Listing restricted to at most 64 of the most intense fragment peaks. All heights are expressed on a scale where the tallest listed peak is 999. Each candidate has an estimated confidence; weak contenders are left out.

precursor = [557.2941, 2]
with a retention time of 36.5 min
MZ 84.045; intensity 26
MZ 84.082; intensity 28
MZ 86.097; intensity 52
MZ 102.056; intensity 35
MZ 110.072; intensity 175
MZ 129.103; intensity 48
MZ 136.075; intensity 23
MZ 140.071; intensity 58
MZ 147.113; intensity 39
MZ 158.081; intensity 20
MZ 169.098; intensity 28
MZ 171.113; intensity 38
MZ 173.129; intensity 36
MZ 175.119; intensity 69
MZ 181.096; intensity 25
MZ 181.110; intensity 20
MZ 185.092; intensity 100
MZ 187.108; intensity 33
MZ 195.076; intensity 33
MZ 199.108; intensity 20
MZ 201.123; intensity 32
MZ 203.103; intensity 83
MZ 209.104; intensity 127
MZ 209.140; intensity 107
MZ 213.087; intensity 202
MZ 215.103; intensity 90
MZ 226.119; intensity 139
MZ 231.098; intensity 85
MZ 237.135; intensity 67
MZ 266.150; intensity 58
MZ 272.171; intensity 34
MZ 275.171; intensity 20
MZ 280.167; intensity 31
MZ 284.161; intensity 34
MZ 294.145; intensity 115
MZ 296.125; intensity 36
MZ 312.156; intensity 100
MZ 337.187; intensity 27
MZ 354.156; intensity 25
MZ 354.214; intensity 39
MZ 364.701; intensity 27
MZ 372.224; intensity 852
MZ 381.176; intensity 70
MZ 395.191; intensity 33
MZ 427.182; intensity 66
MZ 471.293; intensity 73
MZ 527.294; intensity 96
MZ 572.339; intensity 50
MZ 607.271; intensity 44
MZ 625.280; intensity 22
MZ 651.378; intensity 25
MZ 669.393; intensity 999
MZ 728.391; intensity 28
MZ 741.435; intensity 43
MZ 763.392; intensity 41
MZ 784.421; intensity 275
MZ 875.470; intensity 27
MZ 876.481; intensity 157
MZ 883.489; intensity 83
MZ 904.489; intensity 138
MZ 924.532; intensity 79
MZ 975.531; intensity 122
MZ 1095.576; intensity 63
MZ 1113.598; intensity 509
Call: ETVDPTVPQK (prob. 0.99)
Elemental formula: C48H80N12O18 | Share of listed intensity explained: 57% | Cleavages seen: 8 of 9 | Protein match: Normal mucosa of esophagus-specific gene 1 protein (NMES1, Q9C002) | Taxon: Homo sapiens | Neutral mass: 1112.574 Da
Labelled peaks: 84.045 [immonium E-H2O] | 84.082 [immonium K-NH3] | 102.056 [a1] | 129.103 [y1-H2O] | 147.113 [y1] | 171.113 [int. PT-CO] | 173.129 [int. TV-CO] | 181.096 [int. PT-H2O] | 187.108 [int. VD-CO] | 199.108 [int. PT] | 201.123 [int. TV] | 203.103 [a2] | 213.087 [b2-H2O] | 215.103 [int. VD] | 226.119 [int. PQ] | 231.098 [b2] | 275.171 [y2] | 312.156 [b3-H2O] | 354.214 [y3-H2O] | 372.224 [y3] | 427.182 [b4-H2O] | 471.293 [y4] | 572.339 [y5] | 625.280 [b6-H2O] | 651.378 [y6-H2O] | 669.393 [y6] | 784.421 [y7] | 883.489 [y8]

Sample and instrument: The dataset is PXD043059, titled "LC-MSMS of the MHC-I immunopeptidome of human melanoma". Sample source (organism): Homo sapiens. The sample: extract: MHC class I immunoprecipitated peptides. The analysis was done without digesting the sample with a protease. Data were collected on orbitrap.